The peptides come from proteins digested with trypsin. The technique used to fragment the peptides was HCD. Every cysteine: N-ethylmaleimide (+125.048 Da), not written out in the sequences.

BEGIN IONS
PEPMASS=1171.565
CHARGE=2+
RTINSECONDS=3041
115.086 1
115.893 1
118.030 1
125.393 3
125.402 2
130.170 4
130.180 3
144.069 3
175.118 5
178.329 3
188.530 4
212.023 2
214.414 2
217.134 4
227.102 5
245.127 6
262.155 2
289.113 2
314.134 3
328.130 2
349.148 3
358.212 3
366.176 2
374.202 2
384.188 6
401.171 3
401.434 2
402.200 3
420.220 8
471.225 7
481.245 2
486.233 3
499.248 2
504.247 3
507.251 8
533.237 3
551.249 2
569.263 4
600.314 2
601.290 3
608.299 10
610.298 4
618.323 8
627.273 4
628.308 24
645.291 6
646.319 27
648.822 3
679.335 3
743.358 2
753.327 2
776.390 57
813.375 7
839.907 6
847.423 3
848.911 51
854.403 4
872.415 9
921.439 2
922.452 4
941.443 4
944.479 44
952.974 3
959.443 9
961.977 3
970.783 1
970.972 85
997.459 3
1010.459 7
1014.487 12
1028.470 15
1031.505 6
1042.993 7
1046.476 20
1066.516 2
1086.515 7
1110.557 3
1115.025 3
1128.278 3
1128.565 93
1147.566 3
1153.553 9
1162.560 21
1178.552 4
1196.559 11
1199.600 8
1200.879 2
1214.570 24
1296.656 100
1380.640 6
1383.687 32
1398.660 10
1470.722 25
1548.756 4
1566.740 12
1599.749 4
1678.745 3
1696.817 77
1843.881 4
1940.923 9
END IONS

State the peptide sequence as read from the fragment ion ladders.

The uncharged mass of the precursor at m/z 1171.565 (2+) is 2341.115 Da.

With water plus a proton (19.018) as the starting point, the y ladder from the C-terminus reads:
y1 175.118: +156.100 = R
y ion 420.220: +245.102 = tentatively M + N, order unknown
y ion 507.251: +87.031 = S
y ion 608.299: +101.048 = T
y ion 679.335: +71.036 = A
y ion 776.390: +97.055 = P
y ion 847.423: +71.033 = A
y ion 944.479: +97.056 = P
y ion 1031.505: +87.026 = S
y ion 1128.565: +97.060 = P
y ion 1199.600: +71.035 = A
y ion 1296.656: +97.056 = P
y ion 1383.687: +87.031 = S
y ion 1470.722: +87.035 = S
y ion 1599.749: +129.027 = E
y ion 1696.817: +97.068 = P
y ion 1843.881: +147.064 = F
y ion 1940.923: +97.042 = P
From the last y ion to the intact peptide (MH+): 401.20 = a gap of unknown composition

Series: b; read from: N-terminus; start: a proton (1.007):
b ion 402.200: +401.193 = a gap of unknown composition
b ion 499.248: +97.048 = P
b ion 646.319: +147.071 = F
b ion 872.415: +226.096 = tentatively E + P, order unknown
b ion 959.443: +87.028 = S
b ion 1046.476: +87.033 = S
b ion 1214.570: +168.094 = tentatively A + P, order unknown
b ion 1398.660: +184.090 = tentatively P + S, order unknown
b ion 1566.740: +168.080 = tentatively A + P, order unknown

Sequence with mass gaps: <401.193>PFPESSPAPSPAPATS<245.102>R.

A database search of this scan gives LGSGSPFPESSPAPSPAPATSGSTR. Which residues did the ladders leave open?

LGSGS accounts for the 401.193 gap (calc. 401.191).
GST accounts for the 245.102 gap (calc. 245.101).
The whole peptide comes to 2341.119 Da, against 2341.115 measured.

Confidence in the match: 99%
Peak annotations: y1 175.12, int PF-CO 217.13, int PE 227.10, int PF 245.13, int GSGS 289.11, int PES 314.13, a5 374.20, b5-H2O 384.19, b5 402.20, y4 420.22, int PFPE 471.23, b6-H2O 481.25, b6 499.25, y5 507.25, y6 608.30, a7 618.32, b7-H2O 628.31, int PFPESS 645.29, b7 646.32, y14^2 648.82, y7 679.34, y8 776.39, y18-H2O^2 839.91, y9 847.42, y18^2 848.91, b9-H2O 854.40, b9 872.42, y19^2 922.45, b10-H2O 941.44, y10 944.48, b10 959.44, y20-H2O^2 961.98, y20^2 970.97, y21^2 1014.49, b11-H2O 1028.47, y11 1031.51, y22^2 1042.99, b11 1046.48, y23^2 1086.52, y12-H2O 1110.56, y24^2 1115.03, y12 1128.57, parent-H2O^2 1162.56, b13-H2O 1196.56, y13 1199.60, b13 1214.57, y14 1296.66, b15-H2O 1380.64, y15 1383.69, b15 1398.66, y16 1470.72, b17 1566.74, y17 1599.75, y18 1696.82, y19 1843.88, y20 1940.92